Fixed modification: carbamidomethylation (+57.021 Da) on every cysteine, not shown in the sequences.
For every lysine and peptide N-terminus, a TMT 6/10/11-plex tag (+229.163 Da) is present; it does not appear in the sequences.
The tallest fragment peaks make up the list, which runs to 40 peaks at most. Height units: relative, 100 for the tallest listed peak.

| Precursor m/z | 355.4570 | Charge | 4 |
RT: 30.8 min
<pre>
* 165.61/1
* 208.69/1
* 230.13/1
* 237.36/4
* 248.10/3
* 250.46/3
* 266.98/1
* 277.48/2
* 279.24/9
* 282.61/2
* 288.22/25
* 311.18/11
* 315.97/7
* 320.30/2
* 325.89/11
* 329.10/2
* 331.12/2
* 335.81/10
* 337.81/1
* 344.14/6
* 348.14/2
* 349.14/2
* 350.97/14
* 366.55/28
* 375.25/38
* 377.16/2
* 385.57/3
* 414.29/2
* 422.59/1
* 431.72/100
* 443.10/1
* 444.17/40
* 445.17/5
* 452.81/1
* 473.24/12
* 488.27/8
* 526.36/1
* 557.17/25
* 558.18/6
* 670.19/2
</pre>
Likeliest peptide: TLLLQGHHDR
Est. probability: 0.99
Mods: only the fixed ones
Monoisotopic mass: 1417.7993 Da
Precursor error: -0.3 ppm
Bond coverage: 5 of 9
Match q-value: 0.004
Protein's organism: Mus musculus
Peak identities: y6 3+ (250.46), b3 2+ (279.24), y7 3+ (288.22), y5 2+ (311.18), y8 3+ (325.89), b1 (331.12), b4 2+ (335.81), parent-H2O 4+ (350.97), y6-NH3 2+ or y6-H2O 2+ (366.55), y6 2+ (375.25), y7 2+ (431.72), b2 (444.17), b2 M+1 (445.17), b3 (557.17), b3 M+1 (558.18)

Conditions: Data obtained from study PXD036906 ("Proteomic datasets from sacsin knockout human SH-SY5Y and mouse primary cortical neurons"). Sample species: Mus musculus. Cleavage enzyme: trypsin. Fragmentation by CID. Fragments were measured at unit resolution, so match them within 0.5 m/z.